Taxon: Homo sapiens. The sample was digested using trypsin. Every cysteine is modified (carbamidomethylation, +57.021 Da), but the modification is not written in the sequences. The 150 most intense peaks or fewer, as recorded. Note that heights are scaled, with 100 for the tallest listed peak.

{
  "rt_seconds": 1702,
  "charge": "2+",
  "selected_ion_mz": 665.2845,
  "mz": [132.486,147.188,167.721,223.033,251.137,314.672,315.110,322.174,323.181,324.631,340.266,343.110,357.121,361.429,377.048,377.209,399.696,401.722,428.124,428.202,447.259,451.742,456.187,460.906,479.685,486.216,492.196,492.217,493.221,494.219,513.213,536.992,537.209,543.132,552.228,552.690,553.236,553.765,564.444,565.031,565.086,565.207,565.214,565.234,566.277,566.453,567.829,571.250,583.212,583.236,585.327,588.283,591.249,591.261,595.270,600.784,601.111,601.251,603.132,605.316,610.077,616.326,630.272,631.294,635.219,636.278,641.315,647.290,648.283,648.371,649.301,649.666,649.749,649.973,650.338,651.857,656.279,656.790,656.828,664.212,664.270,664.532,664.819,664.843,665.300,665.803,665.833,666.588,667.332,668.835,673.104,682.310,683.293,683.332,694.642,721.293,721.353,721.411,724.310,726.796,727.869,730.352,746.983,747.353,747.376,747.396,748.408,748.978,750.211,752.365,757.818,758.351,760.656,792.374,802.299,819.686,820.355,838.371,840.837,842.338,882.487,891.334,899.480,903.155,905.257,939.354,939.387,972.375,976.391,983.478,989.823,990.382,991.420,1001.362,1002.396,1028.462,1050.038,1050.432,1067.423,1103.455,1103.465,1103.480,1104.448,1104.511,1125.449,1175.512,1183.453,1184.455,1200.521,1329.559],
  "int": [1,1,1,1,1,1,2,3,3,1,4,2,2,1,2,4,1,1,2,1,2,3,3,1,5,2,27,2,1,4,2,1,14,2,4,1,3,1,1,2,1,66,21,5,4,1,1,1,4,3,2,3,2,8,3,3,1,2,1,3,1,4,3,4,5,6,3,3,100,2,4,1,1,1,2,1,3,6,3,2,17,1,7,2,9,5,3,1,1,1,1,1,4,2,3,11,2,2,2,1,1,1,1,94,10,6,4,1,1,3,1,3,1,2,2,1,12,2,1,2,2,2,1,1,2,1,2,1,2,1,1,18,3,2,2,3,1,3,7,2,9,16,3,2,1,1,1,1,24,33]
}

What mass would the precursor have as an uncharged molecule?
In daltons, 1328.554, from (m/z − 1.00728) × 2.

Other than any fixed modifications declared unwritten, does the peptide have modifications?
Yes. On the peptide: phosphorylation on Y4.

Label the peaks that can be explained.
492.196 y4, 591.261 y5 +V, 648.283 y6 +G, 747.353 y7 +V, 990.382 y8 +Y[+79.9663], 1103.465 y9 +L, 552.228 y9^2, 1200.521 y10 +P, 583.212 b4, 838.371 b7 +VGV, 1183.453 b10 +DDD, 630.272 y6-18, 972.375 y8-18, 322.174 b3-18, 565.207 b4-18, 721.293 b6-18, 820.355 b7-18, 1050.432 b9-18, 656.279 p-18^2, 1329.559 p, 357.121 int(LY[+79.9663]), 456.187 int(LY[+79.9663]V), 513.213 int(LY[+79.9663]VG)

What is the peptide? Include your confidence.
EPLY[+79.9663]VGVDDDK (prob. 0.99)